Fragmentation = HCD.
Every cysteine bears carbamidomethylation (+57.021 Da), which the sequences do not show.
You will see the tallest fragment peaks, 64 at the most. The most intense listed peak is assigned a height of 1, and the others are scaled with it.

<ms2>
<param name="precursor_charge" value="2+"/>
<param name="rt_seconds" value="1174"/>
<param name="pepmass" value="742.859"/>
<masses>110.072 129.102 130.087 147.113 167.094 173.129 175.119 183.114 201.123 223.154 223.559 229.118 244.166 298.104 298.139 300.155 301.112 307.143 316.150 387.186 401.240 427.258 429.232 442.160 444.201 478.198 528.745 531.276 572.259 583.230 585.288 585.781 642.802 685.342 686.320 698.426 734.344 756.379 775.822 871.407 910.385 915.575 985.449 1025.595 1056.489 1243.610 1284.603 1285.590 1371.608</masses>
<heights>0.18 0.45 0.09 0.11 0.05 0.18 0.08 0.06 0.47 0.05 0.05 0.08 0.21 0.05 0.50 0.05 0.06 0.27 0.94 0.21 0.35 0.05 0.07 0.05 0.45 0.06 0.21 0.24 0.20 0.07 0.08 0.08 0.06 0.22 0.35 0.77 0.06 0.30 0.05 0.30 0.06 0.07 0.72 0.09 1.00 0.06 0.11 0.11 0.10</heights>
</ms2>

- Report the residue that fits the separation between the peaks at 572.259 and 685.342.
  Subtraction gives 113.083, which matches the residue mass of leucine or isoleucine (L/I) (113.084).

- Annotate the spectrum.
  y9 at 1056.489, b3 at 316.150, y8 at 985.449, b3-H2O at 298.139, b2 at 201.123, y1-H2O at 129.102, y3 at 444.201, y12++ at 686.320, a4 at 401.240, y7 at 871.407, y6 at 756.379, y2 at 307.143, y5 at 685.342, y9++ at 528.745, int(SDIA) at 387.186, y4 at 572.259, Imm-H at 110.072, a2 at 173.129, y11 at 1284.603, y1 at 147.113, y1-NH3 at 130.087, int(DI) at 229.118, y10++ at 585.288, b4 at 429.232, b2-H2O at 183.114, y11++ at 642.802, int(AND) at 301.112, p-NH3++ at 734.344, int(DIA) at 300.155

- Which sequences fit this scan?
  ISDIANDALQHCK [99%]

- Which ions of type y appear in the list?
  y1, y2, y3, y4, y5, y6, y7, y8, y9, y10, y11 and y12.